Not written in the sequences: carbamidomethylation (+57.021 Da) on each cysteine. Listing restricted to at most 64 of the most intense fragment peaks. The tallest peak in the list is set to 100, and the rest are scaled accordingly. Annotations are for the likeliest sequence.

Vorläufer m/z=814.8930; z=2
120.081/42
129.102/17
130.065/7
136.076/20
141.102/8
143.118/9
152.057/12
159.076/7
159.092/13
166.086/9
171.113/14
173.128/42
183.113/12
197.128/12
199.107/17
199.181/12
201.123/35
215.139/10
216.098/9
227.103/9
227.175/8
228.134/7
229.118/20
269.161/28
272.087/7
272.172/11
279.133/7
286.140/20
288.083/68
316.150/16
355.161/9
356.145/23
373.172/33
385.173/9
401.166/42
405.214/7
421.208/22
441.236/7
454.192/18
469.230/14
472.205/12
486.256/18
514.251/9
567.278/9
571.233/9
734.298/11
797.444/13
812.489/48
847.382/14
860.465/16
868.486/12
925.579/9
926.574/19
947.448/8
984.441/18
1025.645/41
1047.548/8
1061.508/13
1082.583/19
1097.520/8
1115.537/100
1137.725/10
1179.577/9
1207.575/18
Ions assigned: 1115.537 [y(10)] | 288.083 [b(3)] | 401.166 [b(4)] | 373.172 [a(4)] | 269.161 [y(2)] | 136.076 [imm(Y)] | 486.256 [a(5)] | 514.251 [b(5)] | 571.233 [int(PAGTED)] | 947.448 [y(8)] | 1097.520 [y(10)-H2O]
Top hit: GDDLLPAGTEDYIHI [moderate]

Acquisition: The sample was taken from Mus musculus. The study asks how deficiency of insulin-degrading enzyme (IDE) affects protein homeostasis and the unfolded protein response in pancreatic beta cells. Islets from three IDE knockout and three wild-type non-obese diabetic (NOD) mice were compared by label-free proteomics, each sample injected three times. The sample: strain: NOD; material: pancreatic islets. The digesting enzyme was trypsin. Recorded on timsTOF. Fragment peaks have been charge-reduced to 1+ wherever their charge could be determined.